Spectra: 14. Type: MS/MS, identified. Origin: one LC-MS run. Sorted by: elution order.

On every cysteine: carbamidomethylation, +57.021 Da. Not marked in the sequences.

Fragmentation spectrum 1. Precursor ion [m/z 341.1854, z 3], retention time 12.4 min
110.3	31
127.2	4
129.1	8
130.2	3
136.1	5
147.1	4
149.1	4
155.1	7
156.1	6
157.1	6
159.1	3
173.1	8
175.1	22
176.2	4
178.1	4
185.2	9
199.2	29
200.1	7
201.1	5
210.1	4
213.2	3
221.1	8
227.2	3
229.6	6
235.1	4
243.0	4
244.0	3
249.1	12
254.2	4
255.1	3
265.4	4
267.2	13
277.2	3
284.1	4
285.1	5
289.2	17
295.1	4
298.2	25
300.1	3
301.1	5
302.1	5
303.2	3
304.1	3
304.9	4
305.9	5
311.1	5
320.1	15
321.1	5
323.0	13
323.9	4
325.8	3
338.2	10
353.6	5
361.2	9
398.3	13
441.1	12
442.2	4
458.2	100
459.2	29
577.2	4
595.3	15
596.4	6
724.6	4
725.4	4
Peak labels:
* 110.3 = imm(H)
* 157.1 = y1-H2O
* 175.1 = y1
* 199.2 = a2
* 227.2 = b2
* 229.6 = y4²⁺
* 289.2 = y5-H2O²⁺
* 298.2 = b3 or y5²⁺
* 304.1 = y2
* 361.2 = y3
* 398.3 = y7²⁺
* 458.2 = y4
* 459.2 = y4 iso1
* 595.3 = y5
* 596.4 = y5 iso1
Candidate sequences:
* LIAEHPGER | 0.99
Modifications: none
Order not shown by the fragments: A3-E4

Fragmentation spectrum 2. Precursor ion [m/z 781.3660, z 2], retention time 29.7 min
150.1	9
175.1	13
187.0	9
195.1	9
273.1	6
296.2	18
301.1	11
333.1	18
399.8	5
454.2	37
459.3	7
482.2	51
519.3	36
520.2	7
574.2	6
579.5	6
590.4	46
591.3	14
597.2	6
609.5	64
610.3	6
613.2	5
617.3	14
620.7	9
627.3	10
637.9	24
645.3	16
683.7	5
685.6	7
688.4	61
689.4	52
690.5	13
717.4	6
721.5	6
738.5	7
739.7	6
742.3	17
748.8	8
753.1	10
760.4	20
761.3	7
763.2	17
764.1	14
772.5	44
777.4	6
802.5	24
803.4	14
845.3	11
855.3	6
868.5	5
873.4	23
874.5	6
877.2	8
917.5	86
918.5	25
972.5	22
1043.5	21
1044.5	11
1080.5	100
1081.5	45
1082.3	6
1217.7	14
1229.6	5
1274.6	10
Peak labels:
* 175.1 = y1
* 187.0 = b2
* 333.1 = y3
* 454.2 = a5
* 459.3 = y9²⁺
* 482.2 = b5
* 519.3 = y5
* 520.2 = y5 iso1
* 590.4 = y6
* 591.3 = y6 iso1
* 609.5 = y11²⁺
* 617.3 = a6
* 627.3 = b6-H2O
* 637.9 = y12²⁺
* 645.3 = b6
* 688.4 = y13²⁺
* 689.4 = y7
* 690.5 = y7 iso1
* 742.3 = b7-H2O
* 753.1 = y14²⁺
* 760.4 = b7
* 761.3 = b7 iso1
* 772.5 = parent-H2O²⁺
* 802.5 = y8
* 803.4 = y8 iso1
* 855.3 = b8-H2O
* 873.4 = b8
* 874.5 = b8 iso1
* 917.5 = y9
* 918.5 = y9 iso1
* 972.5 = b9
* 1043.5 = b10
* 1044.5 = b10 iso1
* 1080.5 = y10
* 1081.5 = y10 iso1
* 1217.7 = y11
* 1229.6 = b12
* 1274.6 = y12
Candidate sequences:
* GETGHYDIVAGESAR | 0.99
Modifications: none
Order not shown by the fragments: G11-E12, S13-A14

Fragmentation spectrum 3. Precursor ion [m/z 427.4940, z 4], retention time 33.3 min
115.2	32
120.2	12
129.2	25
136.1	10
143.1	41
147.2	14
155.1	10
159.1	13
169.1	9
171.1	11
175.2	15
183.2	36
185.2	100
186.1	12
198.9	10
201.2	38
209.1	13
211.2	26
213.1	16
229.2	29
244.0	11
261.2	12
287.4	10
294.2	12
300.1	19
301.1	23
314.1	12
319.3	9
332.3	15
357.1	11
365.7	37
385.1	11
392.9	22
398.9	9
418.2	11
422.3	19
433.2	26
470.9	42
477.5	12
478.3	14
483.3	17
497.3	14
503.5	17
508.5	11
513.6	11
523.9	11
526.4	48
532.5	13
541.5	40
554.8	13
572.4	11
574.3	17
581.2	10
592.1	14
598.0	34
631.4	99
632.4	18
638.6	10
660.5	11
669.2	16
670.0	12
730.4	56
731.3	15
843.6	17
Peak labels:
* 115.2 = a2
* 129.2 = y1-H2O
* 143.1 = b2
* 147.2 = y1
* 261.2 = y2
* 332.3 = y3
* 433.2 = y4
* 477.5 = y9²⁺
* 532.5 = y5 or y11-H2O²⁺
* 541.5 = y11²⁺
* 598.0 = y12²⁺
* 631.4 = y6
* 632.4 = y6 iso1
* 669.2 = y14²⁺
Candidate sequences:
* AAVEAALGAGKHVVTANK | 0.99
Modifications: none
Order not shown by the fragments: V3-E4, G8-A9, G10-H12

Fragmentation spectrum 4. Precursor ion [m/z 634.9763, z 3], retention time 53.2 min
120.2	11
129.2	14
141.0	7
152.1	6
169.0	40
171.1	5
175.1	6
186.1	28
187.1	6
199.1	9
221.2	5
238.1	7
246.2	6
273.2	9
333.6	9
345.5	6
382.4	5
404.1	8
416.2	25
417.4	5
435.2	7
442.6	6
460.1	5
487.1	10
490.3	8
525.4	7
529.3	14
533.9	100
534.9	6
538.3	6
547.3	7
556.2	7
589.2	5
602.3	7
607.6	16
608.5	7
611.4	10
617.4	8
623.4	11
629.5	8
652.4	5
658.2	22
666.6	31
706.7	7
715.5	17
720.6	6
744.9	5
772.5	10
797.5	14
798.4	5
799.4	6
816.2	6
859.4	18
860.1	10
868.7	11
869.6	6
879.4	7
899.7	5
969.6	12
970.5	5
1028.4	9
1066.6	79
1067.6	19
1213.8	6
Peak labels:
* 120.2 = imm(F)
* 175.1 = y1
* 186.1 = b2
* 246.2 = y2
* 273.2 = b3
* 416.2 = y4
* 417.4 = y4 iso1
* 529.3 = y5
* 533.9 = y10²⁺
* 589.2 = b6
* 607.6 = y11²⁺
* 658.2 = y12²⁺
* 666.6 = y6
* 715.5 = y13²⁺
* 772.5 = y14²⁺
* 797.5 = y7
* 798.4 = y7 iso1
* 816.2 = y15²⁺
* 859.4 = y16²⁺
* 868.7 = y8
* 869.6 = y8 iso1
* 969.6 = y9
* 970.5 = y9 iso1
* 1066.6 = y10
* 1067.6 = y10 iso1
* 1213.8 = y11
Candidate sequences:
* GQSSNDTFPTAMHIAVAR | 0.99
Modifications: none
Order not shown by the fragments: G1-Q2, A15-V16

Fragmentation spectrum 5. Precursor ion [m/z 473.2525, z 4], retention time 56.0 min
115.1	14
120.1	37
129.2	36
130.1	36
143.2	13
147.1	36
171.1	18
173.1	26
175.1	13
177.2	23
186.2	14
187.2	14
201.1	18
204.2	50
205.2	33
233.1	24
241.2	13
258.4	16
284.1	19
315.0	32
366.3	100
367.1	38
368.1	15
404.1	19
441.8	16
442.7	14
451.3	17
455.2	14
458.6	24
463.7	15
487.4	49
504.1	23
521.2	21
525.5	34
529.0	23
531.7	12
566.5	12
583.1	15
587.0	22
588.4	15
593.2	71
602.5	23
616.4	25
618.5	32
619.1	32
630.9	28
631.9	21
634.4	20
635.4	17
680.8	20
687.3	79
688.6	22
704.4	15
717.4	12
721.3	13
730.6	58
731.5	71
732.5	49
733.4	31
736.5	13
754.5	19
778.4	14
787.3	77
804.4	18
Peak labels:
* 120.1 = imm(F)
* 129.2 = y1-H2O
* 143.2 = a2
* 147.1 = y1
* 171.1 = b2
* 186.2 = y2-H2O
* 204.2 = y2
* 404.1 = y4
* 487.4 = y14³⁺
* 525.5 = y10²⁺
* 583.1 = y11²⁺
* 588.4 = y6
* 593.2 = y17³⁺
* 616.4 = b11²⁺
* 618.5 = y12²⁺
* 687.3 = b13²⁺ or y13²⁺
* 730.6 = y14²⁺
* 787.3 = y15²⁺
Candidate sequences:
* IGFLSHADRFSAAIAEGK | 0.99
Modifications: none
Order not shown by the fragments: S5-H6, R9-S11, A13-I14, A15-E16

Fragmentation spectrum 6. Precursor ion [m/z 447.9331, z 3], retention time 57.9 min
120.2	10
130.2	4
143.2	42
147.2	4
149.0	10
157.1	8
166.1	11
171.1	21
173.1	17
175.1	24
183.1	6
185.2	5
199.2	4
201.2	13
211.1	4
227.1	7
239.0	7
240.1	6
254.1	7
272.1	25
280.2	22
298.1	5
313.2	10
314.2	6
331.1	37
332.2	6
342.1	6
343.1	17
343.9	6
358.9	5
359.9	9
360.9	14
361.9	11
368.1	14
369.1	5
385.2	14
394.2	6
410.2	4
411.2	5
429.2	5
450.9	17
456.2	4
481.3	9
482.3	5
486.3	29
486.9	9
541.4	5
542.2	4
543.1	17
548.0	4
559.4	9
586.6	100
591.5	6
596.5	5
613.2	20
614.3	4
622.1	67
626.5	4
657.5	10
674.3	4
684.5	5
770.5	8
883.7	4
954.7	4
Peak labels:
* 143.2 = a2
* 166.1 = y2²⁺
* 171.1 = b2
* 175.1 = y1
* 280.2 = y4²⁺
* 313.2 = y2-H2O
* 331.1 = y2
* 385.2 = y6-H2O²⁺ or y10-H2O³⁺
* 394.2 = y6²⁺
* 429.2 = y3-NH3
* 450.9 = y7²⁺
* 486.3 = y8²⁺
* 543.1 = y9²⁺
* 559.4 = y4
* 586.6 = y10²⁺
* 622.1 = y11²⁺
* 674.3 = y5
Candidate sequences:
* VASLALIDIDRR | 0.99
Modifications: none
Order not shown by the fragments: I9-D10

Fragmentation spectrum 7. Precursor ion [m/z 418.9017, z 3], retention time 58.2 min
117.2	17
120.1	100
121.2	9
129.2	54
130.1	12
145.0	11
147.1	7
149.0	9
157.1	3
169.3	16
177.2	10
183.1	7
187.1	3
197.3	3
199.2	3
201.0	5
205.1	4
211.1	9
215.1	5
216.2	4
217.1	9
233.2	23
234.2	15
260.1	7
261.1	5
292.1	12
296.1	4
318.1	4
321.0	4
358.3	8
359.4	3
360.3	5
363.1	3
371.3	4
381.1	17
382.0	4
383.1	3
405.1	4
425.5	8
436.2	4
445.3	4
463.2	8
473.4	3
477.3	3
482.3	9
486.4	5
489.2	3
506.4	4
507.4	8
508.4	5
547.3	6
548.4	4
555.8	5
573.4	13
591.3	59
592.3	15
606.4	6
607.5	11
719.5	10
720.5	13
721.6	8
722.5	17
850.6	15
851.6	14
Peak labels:
* 120.1 = imm(F)
* 129.2 = y1-H2O
* 145.0 = b2
* 147.1 = y1
* 217.1 = y2-NH3
* 292.1 = b3
* 296.1 = y5²⁺
* 360.3 = y6²⁺
* 381.1 = y3 or b7²⁺
* 405.1 = b4
* 477.3 = y4-NH3
* 482.3 = y8²⁺
* 555.8 = y9²⁺
* 591.3 = y5
* 592.3 = y5 iso1
* 719.5 = y6
* 850.6 = y7
Candidate sequences:
* SGFIMKPLFSK | 0.99
Modifications: none
Order not shown by the fragments: S1-G2, P7-S10

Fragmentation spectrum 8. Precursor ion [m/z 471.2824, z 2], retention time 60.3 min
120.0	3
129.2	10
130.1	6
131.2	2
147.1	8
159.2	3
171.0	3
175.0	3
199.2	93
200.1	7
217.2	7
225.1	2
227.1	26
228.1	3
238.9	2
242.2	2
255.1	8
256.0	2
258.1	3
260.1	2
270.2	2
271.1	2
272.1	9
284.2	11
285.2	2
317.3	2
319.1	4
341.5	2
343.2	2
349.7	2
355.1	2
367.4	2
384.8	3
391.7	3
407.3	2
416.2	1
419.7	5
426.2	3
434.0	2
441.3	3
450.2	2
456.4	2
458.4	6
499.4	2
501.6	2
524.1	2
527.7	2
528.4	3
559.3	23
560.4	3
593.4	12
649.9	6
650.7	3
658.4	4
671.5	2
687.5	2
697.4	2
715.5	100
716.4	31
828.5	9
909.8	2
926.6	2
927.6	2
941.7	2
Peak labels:
* 159.2 = imm(W)
* 175.0 = y1
* 199.2 = a2
* 227.1 = b2
* 255.1 = y2-NH3
* 272.1 = y2
* 284.2 = b3
* 441.3 = y3-NH3
* 458.4 = y3
* 559.3 = y4
* 560.4 = y4 iso1
* 658.4 = y5
* 715.5 = y6
* 716.4 = y6 iso1
* 828.5 = y7
Candidate sequences:
* IIGVTWPR | 0.99
Modifications: none
Order not shown by the fragments: none

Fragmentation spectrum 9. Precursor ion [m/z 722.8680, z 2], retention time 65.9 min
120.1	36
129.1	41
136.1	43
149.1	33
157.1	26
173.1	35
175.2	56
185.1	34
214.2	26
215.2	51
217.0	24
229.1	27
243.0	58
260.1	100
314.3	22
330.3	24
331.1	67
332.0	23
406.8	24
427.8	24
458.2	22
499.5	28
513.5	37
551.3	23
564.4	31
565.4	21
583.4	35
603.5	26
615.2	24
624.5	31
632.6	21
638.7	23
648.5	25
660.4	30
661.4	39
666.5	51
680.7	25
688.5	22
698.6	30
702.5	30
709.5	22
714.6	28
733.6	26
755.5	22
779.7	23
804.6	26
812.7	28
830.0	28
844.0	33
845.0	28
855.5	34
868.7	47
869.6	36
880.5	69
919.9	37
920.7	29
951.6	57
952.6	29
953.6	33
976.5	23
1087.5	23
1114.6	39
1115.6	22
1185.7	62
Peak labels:
* 120.1 = imm(F)
* 136.1 = imm(Y)
* 157.1 = y1-H2O
* 175.2 = y1
* 229.1 = y2-NH3
* 260.1 = b2
* 314.3 = b3-NH3
* 331.1 = b3
* 565.4 = y5 or b5
* 666.5 = y6
* 779.7 = y7 or b7
* 880.5 = y8 or b8
* 951.6 = y9
* 952.6 = y9 iso1
* 1114.6 = y10
* 1115.6 = y10 iso1
* 1185.7 = y11
Candidate sequences:
* MQAYATLTATFAR | 0.99
Modifications: none
Order not shown by the fragments: M1-Q2, A5-L7, T8-A12

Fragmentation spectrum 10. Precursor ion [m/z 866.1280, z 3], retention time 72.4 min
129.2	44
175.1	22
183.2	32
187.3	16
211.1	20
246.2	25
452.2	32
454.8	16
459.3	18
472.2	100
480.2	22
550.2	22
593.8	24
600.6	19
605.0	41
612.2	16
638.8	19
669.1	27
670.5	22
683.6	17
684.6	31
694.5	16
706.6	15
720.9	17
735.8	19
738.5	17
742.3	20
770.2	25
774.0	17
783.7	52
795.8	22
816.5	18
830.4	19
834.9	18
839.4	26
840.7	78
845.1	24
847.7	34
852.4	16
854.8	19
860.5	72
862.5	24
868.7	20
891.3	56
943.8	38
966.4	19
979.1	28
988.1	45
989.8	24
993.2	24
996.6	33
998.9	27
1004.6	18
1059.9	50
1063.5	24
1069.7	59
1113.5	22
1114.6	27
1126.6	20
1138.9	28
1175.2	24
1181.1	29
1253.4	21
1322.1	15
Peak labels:
* 175.1 = y1
* 246.2 = y2
* 472.2 = y4
* 605.0 = b11²⁺
* 684.6 = y6
* 783.7 = b15²⁺
* 860.5 = parent-H2O³⁺
* 891.3 = b17²⁺
* 943.8 = y8
* 1004.6 = b19-H2O²⁺
* 1063.5 = b20²⁺ or y20-H2O²⁺
Candidate sequences:
* KLPDKAIDVIDETGASQMLVPEAR | 0.90
Modifications: none
Order not shown by the fragments: K1-D11, E12-A15, L19-V20, P21-E22

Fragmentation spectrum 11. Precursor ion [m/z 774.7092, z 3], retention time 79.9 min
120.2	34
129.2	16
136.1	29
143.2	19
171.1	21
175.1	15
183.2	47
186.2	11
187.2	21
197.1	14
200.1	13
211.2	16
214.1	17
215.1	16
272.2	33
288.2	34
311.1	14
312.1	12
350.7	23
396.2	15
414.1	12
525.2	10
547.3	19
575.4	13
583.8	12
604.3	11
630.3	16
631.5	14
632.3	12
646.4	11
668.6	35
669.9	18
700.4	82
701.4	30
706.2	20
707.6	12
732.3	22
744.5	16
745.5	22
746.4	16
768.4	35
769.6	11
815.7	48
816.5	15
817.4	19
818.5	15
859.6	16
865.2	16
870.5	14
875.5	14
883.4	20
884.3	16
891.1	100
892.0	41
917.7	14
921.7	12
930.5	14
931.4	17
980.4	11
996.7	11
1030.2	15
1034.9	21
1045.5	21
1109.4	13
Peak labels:
* 120.2 = imm(F)
* 136.1 = imm(Y)
* 175.1 = y1
* 183.2 = b2-NH3
* 200.1 = b2
* 288.2 = y2
* 350.7 = y6²⁺
* 700.4 = y6
* 701.4 = y6 iso1
* 745.5 = b7
* 870.5 = y8
Candidate sequences:
* AQAFTPEYAAEICGIPAEDIR | 0.90
Modifications: only the fixed ones
Order not shown by the fragments: A1-Q2, A3-E7, Y8-C13, G14-I15, P16-D19

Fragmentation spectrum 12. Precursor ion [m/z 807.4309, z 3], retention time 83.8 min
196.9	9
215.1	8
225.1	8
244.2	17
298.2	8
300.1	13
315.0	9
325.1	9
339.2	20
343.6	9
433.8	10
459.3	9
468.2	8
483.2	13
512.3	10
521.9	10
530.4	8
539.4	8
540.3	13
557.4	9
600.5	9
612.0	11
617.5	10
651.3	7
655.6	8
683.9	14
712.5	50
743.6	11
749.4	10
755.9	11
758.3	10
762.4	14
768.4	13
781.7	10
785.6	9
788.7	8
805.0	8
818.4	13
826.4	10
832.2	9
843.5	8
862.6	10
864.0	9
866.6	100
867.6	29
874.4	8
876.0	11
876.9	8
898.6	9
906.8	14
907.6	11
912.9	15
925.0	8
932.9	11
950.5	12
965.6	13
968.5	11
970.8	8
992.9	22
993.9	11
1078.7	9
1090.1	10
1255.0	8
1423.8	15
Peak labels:
* 215.1 = a2
* 225.1 = b2-H2O
* 339.2 = b3-H2O
* 433.8 = y8²⁺
* 468.2 = b4-H2O
* 539.4 = b5-H2O
* 557.4 = b5
* 612.0 = y12²⁺
* 655.6 = y13²⁺
* 683.9 = y14²⁺
* 712.5 = y15²⁺
* 762.4 = y16²⁺
* 768.4 = b7-NH3
* 818.4 = y17²⁺
* 826.4 = b17²⁺
* 866.6 = y8
* 867.6 = y8 iso1
* 876.0 = y18²⁺
* 898.6 = b8
* 932.9 = y19²⁺
* 965.6 = y9
* 968.5 = y20²⁺
* 1078.7 = y10
* 1423.8 = y15
Candidate sequences:
* ELNEALDLVGGSGSLVPHLSSAVR | 0.99
Modifications: none
Order not shown by the fragments: E1-E4, G13-S14, H18-R24

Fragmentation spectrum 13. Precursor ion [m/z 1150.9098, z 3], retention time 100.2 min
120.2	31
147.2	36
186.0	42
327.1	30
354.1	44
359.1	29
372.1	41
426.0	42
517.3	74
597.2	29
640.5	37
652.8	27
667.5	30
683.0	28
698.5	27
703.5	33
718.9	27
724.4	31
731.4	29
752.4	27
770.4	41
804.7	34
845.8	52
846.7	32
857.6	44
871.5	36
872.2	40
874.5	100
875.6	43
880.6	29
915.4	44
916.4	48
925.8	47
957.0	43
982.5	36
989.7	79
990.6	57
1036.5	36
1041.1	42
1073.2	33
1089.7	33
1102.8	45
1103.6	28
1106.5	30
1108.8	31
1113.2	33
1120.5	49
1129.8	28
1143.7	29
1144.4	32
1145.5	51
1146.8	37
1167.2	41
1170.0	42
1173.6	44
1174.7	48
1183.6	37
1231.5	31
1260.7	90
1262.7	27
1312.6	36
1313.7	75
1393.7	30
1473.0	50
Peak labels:
* 147.2 = y1
* 186.0 = b2
* 359.1 = b7²⁺
* 372.1 = b4
* 517.3 = y5
* 698.5 = b7-H2O
* 703.5 = y6
* 804.7 = b15²⁺
* 874.5 = y8
* 875.6 = y8 iso1
* 915.4 = b9
* 925.8 = b18²⁺
* 989.7 = y9
* 990.6 = y9 iso1
* 1102.8 = y10
* 1103.6 = y10 iso1
* 1113.2 = y32³⁺
* 1173.6 = y11
* 1260.7 = y12
* 1312.6 = b12
* 1473.0 = y14
Candidate sequences:
* NAEGASWAKPNWPVVANGEIVSALDGNWGALEK | 0.90
Modifications: none
Order not shown by the fragments: E3-G4, A5-W7, A8-K9, P10-W12, P13-V15, A16-G18, I20-V21, G26-N27, G29-E32

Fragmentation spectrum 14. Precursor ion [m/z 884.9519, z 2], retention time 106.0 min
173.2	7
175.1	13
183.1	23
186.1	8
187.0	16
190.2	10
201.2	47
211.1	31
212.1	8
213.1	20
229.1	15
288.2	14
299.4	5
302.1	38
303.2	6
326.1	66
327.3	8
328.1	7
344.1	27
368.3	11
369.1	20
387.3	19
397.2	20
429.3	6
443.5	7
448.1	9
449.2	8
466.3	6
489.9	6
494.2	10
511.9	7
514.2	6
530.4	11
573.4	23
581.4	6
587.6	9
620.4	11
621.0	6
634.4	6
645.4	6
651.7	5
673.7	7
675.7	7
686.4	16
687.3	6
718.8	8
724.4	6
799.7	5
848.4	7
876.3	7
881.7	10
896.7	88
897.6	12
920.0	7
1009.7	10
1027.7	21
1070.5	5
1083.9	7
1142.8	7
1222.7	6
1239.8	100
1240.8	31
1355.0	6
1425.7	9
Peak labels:
* 175.1 = y1
* 201.2 = a2
* 211.1 = b2-H2O
* 229.1 = b2
* 288.2 = y2
* 326.1 = b3-H2O
* 344.1 = b3
* 387.3 = y3
* 397.2 = b4-H2O
* 514.2 = y8²⁺
* 530.4 = b5
* 573.4 = y4
* 620.4 = y10²⁺
* 686.4 = y5
* 687.3 = y5 iso1
* 724.4 = b7-H2O
* 799.7 = y6
* 896.7 = y7
* 897.6 = y7 iso1
* 1027.7 = y8
* 1142.8 = y9
* 1222.7 = y10-NH3
* 1239.8 = y10
* 1240.8 = y10 iso1
* 1425.7 = y12
Candidate sequences:
* EVDADPDMPLLWVIR | 0.99
Modifications: none
Order not shown by the fragments: E1-V2, A4-D5

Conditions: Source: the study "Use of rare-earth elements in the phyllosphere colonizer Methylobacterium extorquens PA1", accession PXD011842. The analysed material came from Methylorubrum extorquens PA1. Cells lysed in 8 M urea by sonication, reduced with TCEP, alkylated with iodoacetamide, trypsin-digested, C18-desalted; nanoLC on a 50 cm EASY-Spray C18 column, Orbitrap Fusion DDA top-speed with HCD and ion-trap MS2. Conditions of this sample: strain: PA1; material: bacterial cells. Digestion was done with trypsin. The instrument was Orbitrap Fusion, and the fragmentation method was HCD. Fragments were measured at unit resolution, so match them within 0.5 m/z.